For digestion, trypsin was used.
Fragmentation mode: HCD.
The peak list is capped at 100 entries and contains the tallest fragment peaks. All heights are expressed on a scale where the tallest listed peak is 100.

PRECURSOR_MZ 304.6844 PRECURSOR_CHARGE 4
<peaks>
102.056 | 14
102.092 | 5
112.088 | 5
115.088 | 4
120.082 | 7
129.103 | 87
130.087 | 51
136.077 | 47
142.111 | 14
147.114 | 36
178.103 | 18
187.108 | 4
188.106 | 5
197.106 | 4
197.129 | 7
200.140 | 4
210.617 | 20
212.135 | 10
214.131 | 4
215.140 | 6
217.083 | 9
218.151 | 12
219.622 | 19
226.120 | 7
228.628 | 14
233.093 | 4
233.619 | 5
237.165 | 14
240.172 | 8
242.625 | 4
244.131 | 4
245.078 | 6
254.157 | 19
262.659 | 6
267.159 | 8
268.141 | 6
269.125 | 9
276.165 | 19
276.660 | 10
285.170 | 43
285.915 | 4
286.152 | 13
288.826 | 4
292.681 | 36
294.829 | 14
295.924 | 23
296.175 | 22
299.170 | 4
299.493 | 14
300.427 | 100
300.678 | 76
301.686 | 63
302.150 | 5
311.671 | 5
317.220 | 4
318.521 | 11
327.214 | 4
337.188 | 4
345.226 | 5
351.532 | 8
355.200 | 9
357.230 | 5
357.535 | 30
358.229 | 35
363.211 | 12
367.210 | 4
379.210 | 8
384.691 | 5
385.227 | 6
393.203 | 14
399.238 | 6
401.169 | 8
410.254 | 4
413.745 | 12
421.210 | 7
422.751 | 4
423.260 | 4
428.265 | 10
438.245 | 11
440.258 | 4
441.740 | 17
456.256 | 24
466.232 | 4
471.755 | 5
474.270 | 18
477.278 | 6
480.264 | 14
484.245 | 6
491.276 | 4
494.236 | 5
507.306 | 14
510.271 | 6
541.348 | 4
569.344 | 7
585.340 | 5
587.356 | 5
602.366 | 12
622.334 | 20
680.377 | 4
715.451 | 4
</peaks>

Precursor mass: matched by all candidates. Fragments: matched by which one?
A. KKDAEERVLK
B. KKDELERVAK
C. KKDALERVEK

Option B: KKDELERVAK.

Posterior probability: 0.99
Fragment ions: {"300.427": "p-NH3(4+)", "129.103": "b2(2+)", "300.678": "p-NH3(4+) iso1", "301.686": "y5(2+)", "130.087": "y1-NH3", "147.114": "y1", "292.681": "y5-H2O(2+)", "358.229": "y6(2+)", "456.256": "internal-ERVA", "178.103": "b3-NH3(2+)", "441.740": "b7-NH3(2+)", "237.165": "y4(2+)", "480.264": "y8(2+)", "102.056": "E immonium", "286.152": "internal-ER", "218.151": "y2", "602.366": "y5", "363.211": "y9(3+)", "413.745": "y7-H2O(2+)", "355.200": "b3-NH3", "217.083": "internal-DE-CO", "240.172": "b2-NH3", "399.238": "internal-LER", "245.078": "internal-DE", "484.245": "b4-NH3", "268.141": "internal-ER-H2O", "585.340": "y5-NH3", "112.088": "R-NH3 immonium", "471.755": "y8-NH3(2+)", "422.751": "y7(2+)", "715.451": "y6", "491.276": "b8-NH3(2+)", "200.140": "y2-H2O", "299.170": "b5-NH3(2+)", "327.214": "internal-RVA", "244.131": "internal-KD", "242.625": "b4-NH3(2+)", "317.220": "y3"}